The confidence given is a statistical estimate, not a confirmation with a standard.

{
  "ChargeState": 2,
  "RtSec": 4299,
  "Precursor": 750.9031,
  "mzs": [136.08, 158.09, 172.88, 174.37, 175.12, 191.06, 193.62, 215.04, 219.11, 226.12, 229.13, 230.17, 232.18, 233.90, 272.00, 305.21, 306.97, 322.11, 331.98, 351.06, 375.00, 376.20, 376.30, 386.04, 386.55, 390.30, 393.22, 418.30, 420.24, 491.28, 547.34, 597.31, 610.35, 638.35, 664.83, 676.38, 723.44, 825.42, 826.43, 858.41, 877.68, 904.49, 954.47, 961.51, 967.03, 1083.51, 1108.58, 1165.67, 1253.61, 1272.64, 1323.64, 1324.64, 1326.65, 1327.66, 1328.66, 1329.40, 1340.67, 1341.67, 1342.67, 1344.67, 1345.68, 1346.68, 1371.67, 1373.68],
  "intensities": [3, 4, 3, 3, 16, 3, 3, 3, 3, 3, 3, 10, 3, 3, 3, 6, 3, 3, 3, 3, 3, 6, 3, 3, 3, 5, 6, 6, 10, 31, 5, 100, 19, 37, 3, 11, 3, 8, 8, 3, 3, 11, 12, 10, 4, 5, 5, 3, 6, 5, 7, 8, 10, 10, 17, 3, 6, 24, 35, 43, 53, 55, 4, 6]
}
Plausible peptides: {"[TMTpro]-LEEIDGFFAR": 0.99}
Modifications: a TMTpro tag on the N-terminus
Monoisotopic mass: 1499.7945 Da
Mass error: -1.9 ppm
Taxon: Homo sapiens
Neutral mass: 1499.792 Da
Stretches of unproven order: I4-D5, F8-A9
Fragment annotation:
* 158.09 = y1-NH3
* 175.12 = y1
* 229.13 = y2-NH3
* 305.21 = tag ion
* 376.20 = y3-NH3
* 390.30 = a1
* 393.22 = y3
* 418.30 = b1
* 547.34 = b2
* 597.31 = y5
* 676.38 = b3
* 825.42 = y7
* 826.43 = y7 iso1
* 904.49 = b5
* 954.47 = y8
* 961.51 = b6
* 1083.51 = y9
* 1108.58 = b7

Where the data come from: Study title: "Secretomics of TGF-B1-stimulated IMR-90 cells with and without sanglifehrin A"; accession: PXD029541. Sample source (organism): Homo sapiens. The sample: strain: IMR-90; material: lung fibroblast culture supernatant (secretome); method: TMT multiplexed, Orbitrap Fusion Lumos; extract: tryptic peptides. Proteins were cut into peptides with trypsin.